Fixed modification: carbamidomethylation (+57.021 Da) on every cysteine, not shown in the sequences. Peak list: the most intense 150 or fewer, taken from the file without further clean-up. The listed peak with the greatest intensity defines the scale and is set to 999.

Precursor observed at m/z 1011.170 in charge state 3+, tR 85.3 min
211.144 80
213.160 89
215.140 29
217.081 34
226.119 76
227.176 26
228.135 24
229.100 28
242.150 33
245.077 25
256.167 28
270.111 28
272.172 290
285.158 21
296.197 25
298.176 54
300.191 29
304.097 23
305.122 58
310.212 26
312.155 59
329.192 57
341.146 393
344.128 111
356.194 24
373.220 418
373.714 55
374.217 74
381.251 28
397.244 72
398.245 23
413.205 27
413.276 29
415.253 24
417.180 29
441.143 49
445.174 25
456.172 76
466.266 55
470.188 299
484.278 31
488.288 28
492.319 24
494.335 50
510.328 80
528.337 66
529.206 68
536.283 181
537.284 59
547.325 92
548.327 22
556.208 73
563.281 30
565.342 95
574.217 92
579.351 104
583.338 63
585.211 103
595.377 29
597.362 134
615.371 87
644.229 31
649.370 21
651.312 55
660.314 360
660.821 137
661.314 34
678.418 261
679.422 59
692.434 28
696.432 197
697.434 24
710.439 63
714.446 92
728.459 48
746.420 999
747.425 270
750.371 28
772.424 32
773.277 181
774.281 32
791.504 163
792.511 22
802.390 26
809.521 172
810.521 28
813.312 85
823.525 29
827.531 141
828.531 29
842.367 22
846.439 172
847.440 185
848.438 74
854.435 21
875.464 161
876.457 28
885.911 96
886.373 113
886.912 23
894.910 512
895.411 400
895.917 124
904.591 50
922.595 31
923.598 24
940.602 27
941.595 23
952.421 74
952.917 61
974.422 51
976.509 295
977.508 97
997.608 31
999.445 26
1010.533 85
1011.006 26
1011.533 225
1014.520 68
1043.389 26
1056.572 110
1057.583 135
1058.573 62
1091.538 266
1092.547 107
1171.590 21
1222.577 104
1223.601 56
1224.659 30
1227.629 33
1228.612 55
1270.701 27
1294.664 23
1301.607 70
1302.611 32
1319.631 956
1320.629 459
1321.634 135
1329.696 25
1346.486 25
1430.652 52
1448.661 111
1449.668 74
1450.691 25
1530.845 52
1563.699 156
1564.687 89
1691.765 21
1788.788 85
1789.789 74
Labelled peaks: 272.172: y2 +PR, 373.220: y3 +T, 536.283: y4 +Y, 649.370: y5 +I, 746.420: y6 +P, 373.714: y6²⁺, 875.464: y7 +E, 976.509: y8 +T, 1091.538: y9 +D, 1222.577: y10 +M, 1319.631: y11 +P, 660.314: y11²⁺, 1448.661: y12 +E, 1563.699: y13 +D, 1691.765: y15 +GA, 894.910: y16²⁺ +P, 952.421: y17²⁺ +D, 213.160: b2 +VL, 415.253: b4 +TT, 528.337: b5 +L, 615.371: b6 +S, 714.446: b7 +V, 827.531: b8 +L, 940.602: b9 +I, 356.194: y3-NH3, 1301.607: y11-H2O, 651.312: y11-H2O²⁺, 1430.652: y12-H2O, 885.911: y16-H2O²⁺, 296.197: b3-H2O, 397.244: b4-H2O, 510.328: b5-H2O, 597.362: b6-H2O, 696.432: b7-H2O, 809.521: b8-H2O, 922.595: b9-H2O, 211.144: PI internal, 215.140: LT internal, 217.081: DT internal, 226.119: PGA internal, 227.176: LI internal, 229.100: PM internal, 245.077: DE internal, 270.111: DPG internal, 300.191: LSV internal, 304.097: GMD internal, 341.146: DPGA internal, 344.128: MDP internal, 413.276: LSVL internal, 417.180: IGMD internal, 445.174: PMDT internal, 470.188: PGADE internal, 574.217: PMDTE internal, 398.245: b4-H2O isotope, 537.284: y4 isotope, 660.821: y11²⁺ isotope, 697.434: b7-H2O isotope, 747.425: y6 isotope, 810.521: b8-H2O isotope, 828.531: b8 isotope, 895.411: y16²⁺ isotope, 895.917: y16²⁺ 2nd isotope, 923.598: b9-H2O isotope, 952.917: y17²⁺ isotope, 977.508: y8 isotope, 1092.547: y9 isotope, 1302.611: y11-H2O isotope, 1320.629: y11 isotope, 1321.634: y11 2nd isotope, 1449.668: y12 isotope
Potential peptides:
#1 VLTTLSVLIGMDPGADEPMDTEPIYTPR	0.99
PTMs: none
Chemical formula: C133H215N31O45S2
Monoisotopic mass: 3030.4930 Da
Bonds covered: 22 of 27
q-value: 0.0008
Protein match: Stress-induced-phosphoprotein 1 (PSYICH_LOCUS12212, A0A9P0D9B6)
Protein positions: 177-204
Residues the ladder does not order: V1-L2, G10-M11, G14-A15, P27-R28

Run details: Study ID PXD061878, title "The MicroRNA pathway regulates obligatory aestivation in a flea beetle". Organism(s): Psylliodes chrysocephalus. Conditions of this sample: material: whole body, adult females (pool of 4). Digestion enzyme: trypsin. MS2 spectra: HCD, acquired on Q Exactive.